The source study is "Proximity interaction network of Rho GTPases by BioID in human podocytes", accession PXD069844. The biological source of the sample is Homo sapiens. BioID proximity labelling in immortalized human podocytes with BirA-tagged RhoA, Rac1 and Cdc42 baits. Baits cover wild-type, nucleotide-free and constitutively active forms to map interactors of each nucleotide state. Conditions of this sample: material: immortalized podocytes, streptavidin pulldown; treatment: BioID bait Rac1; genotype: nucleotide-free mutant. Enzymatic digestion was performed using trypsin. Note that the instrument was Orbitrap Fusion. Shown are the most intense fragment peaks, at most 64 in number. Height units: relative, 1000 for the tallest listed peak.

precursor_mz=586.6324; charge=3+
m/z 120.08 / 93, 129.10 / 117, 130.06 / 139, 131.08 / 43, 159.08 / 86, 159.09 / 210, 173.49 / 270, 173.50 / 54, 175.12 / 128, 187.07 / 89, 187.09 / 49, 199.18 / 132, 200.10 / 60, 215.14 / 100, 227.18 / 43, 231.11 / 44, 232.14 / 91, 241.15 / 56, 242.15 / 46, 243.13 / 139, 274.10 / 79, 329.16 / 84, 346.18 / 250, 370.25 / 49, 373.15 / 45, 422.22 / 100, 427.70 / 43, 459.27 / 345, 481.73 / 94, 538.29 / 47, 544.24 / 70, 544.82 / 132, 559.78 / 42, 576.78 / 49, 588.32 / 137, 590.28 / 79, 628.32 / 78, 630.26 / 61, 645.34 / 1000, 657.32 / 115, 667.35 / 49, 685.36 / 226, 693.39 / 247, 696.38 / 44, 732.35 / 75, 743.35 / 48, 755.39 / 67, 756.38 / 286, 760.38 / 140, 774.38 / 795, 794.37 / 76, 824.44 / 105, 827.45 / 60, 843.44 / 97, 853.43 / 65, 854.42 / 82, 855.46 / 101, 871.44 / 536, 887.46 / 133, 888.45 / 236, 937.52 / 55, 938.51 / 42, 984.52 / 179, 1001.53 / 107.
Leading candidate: KLQEEGWLEGELNGR
Probability: 99%
Calculated mass: 1756.8744 Da
Cleavages seen: 10 of 14
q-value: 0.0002
Taxon: Homo sapiens
Residues whose order the peaks leave open: K1-Q3, E4-G6
Matched peaks:
* 645.34 = y6
* 774.38 = y7
* 871.44 = b7
* 459.27 = y4
* 346.18 = y3
* 685.36 = b6
* 159.09 = imm(W)
* 984.52 = b8
* 243.13 = int(LE)
* 588.32 = y5
* 887.46 = y8
* 175.12 = y1
* 215.14 = int(LE-CO)
* 843.44 = a7
* 232.14 = y2
* 187.07 = int(EG)
* 159.08 = int(EG-CO)
* 329.16 = y3-NH3
* 854.42 = b7-NH3
* 853.43 = b7-H2O
* 667.35 = b6-H2O
* 370.25 = b3
* 242.15 = int(LQ)
* 373.15 = int(EGW)
* 427.70 = b7-NH3²⁺